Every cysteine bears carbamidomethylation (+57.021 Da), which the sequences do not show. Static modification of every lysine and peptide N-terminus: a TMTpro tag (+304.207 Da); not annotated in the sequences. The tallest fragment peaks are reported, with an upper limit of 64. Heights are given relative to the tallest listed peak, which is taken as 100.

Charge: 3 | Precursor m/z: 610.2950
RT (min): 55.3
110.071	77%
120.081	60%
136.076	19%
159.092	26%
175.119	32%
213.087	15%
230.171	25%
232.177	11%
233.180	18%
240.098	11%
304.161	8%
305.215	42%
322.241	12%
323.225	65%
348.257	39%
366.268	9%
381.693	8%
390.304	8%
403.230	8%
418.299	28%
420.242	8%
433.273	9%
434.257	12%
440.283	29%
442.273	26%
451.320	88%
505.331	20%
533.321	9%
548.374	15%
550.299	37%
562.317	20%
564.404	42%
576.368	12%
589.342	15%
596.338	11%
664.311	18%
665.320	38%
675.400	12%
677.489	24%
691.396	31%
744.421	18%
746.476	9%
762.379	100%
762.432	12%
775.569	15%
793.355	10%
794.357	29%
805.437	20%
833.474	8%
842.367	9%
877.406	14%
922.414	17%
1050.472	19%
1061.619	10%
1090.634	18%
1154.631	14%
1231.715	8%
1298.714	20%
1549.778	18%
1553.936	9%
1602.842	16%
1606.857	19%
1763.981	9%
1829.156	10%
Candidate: LSADNM[Oxidation]DPDFVER
Conf.: 99%
Modified residues: oxidation on M6; Matched intensity: 35%; Measured neutral mass: 1827.863 Da
Ion assignments: 762.379 y6 | 120.081 immonium F | 305.215 tag ion | 665.320 y5 | 550.299 y4 | 175.119 y1 | 691.396 b4 | 418.299 b1 | 805.437 b5 | 505.331 b2 | 1050.472 b7-NH3 | 548.374 a3 | 877.406 y7 | 576.368 b3 | 403.230 y3 | 381.693 y6++ | 390.304 a1 | 304.161 y2

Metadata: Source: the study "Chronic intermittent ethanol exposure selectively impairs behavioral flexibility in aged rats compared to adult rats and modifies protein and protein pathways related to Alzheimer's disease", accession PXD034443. Sampled organism(s): Rattus norvegicus. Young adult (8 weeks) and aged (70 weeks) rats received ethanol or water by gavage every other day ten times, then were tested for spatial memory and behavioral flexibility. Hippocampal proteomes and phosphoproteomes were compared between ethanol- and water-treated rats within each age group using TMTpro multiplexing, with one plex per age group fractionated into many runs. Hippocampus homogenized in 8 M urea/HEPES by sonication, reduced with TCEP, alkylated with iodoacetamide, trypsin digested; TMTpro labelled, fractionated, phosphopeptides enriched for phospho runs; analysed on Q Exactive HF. Experimental condition: material: hippocampus; time: aged (70 weeks old at start); tmt mix: ethanol gavage and water gavage rats; fraction: 12. The proteins underwent trypsin digestion. Data acquired on Q Exactive HF.